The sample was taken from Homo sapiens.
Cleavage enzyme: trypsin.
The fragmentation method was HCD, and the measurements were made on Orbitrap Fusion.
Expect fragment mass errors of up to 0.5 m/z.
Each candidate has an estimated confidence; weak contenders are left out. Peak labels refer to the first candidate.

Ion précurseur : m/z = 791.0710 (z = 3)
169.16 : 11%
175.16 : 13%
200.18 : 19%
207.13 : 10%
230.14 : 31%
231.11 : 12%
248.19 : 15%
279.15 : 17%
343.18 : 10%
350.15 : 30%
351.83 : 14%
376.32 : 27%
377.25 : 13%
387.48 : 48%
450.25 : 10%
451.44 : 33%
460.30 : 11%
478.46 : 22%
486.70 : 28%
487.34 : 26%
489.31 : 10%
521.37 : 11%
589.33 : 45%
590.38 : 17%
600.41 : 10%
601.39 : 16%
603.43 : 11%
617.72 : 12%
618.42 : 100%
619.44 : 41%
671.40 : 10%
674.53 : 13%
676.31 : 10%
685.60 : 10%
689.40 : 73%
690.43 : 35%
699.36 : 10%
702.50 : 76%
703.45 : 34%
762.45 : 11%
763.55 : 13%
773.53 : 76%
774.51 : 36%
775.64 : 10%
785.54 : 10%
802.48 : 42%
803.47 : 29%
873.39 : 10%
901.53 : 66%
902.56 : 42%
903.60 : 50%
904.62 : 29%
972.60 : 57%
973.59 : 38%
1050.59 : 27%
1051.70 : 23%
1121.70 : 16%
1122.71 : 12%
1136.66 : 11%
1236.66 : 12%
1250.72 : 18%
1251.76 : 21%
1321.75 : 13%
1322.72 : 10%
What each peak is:
* 175.16 = y1
* 387.48 = b5++
* 450.25 = y4
* 451.44 = b6++
* 460.30 = b2
* 521.37 = y5
* 589.33 = b3
* 590.38 = b3 isotope
* 600.41 = y6-H2O
* 601.39 = y6-NH3
* 618.42 = y6
* 619.44 = y6 isotope
* 671.40 = y7-H2O
* 689.40 = y7
* 690.43 = y7 isotope
* 702.50 = b4
* 703.45 = b4 isotope
* 773.53 = b5
* 774.51 = b5 isotope
* 802.48 = y8
* 901.53 = b6
* 902.56 = b6 isotope
* 903.60 = y9
* 904.62 = y9 isotope
* 972.60 = b7
* 973.59 = b7 isotope
* 1050.59 = y10
* 1051.70 = y10 isotope
* 1121.70 = y11
* 1122.71 = y11 isotope
* 1236.66 = y12
* 1250.72 = b9
* 1321.75 = b10
* 1322.72 = b10 isotope
Assignment: (+229.16)-TEELAQAYDAFTLAPASTSR
Match confidence: secure
PTMs: a TMT 6/10/11-plex tag on the N-terminus | Elemental formula: C101[13C]4H164N25[15N]O36 | Monoisotopic mass: 2370.1906 Da | Error: +0.2 ppm | Cleavages seen: 16 of 19 | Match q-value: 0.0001 | Measured neutral mass: 2370.191 Da